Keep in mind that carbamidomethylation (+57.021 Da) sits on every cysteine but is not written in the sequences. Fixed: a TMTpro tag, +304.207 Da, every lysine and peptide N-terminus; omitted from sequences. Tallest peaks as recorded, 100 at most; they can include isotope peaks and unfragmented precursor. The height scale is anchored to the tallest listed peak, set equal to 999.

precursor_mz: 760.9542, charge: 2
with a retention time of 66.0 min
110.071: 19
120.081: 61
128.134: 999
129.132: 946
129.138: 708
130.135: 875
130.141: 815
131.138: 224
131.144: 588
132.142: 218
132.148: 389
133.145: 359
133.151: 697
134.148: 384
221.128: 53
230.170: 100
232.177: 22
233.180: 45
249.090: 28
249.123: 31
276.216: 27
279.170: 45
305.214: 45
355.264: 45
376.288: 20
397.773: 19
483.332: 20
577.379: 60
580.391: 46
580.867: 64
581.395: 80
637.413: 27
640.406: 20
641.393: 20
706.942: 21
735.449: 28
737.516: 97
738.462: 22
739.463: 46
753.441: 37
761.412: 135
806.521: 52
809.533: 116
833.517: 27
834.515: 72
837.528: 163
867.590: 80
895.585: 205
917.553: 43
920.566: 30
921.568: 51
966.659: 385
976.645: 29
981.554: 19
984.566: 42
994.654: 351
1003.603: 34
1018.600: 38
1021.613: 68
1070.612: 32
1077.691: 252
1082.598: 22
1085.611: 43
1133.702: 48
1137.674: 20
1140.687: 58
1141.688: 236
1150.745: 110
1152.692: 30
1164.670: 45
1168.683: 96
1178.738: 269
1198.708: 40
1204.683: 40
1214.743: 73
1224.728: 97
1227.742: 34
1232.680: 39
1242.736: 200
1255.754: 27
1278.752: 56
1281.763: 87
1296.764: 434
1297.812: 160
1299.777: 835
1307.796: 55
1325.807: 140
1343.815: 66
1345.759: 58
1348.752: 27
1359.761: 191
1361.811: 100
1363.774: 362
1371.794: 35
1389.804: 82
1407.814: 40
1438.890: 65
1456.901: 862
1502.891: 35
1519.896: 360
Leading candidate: KGTVM[+15.9949]TFL
Est. probability: 0.99
Calculated monoisotopic mass: 1519.8929 Da
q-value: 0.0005
From protein: D-dopachrome decarboxylase (Ddt, P80254)
Protein positions: 111-118
Organism: Rattus norvegicus
Order taken from the database: G2-T3
Fragment matches: 120.081 [immonium F], 128.134 [reporter], 129.132 [reporter], 129.138 [reporter], 130.135 [reporter], 130.141 [reporter], 131.138 [reporter], 131.144 [reporter], 132.142 [reporter], 132.148 [reporter], 133.145 [reporter], 133.151 [reporter], 134.148 [reporter], 279.170 [y2+], 305.214 [tag ion], 737.516 [b1+], 867.590 [a3+], 895.585 [b3+], 966.659 [a4+], 976.645 [b4-H2O+], 994.654 [b4+], 1077.691 [b5-CH4SO+], 1141.688 [b5+], 1178.738 [b6-CH4SO+], 1214.743 [a6+], 1224.728 [b6-H2O+], 1242.736 [b6+], 1325.807 [b7-CH4SO+], 1361.811 [a7+], 1371.794 [b7-H2O+], 1389.804 [b7+]

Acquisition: The material is from Rattus norvegicus. Sample conditions: material: hippocampus; time: aged (70 weeks old at start); tmt mix: ethanol gavage and water gavage rats; fraction: 16. Cleavage enzyme: trypsin. Spectra were acquired on Q Exactive HF.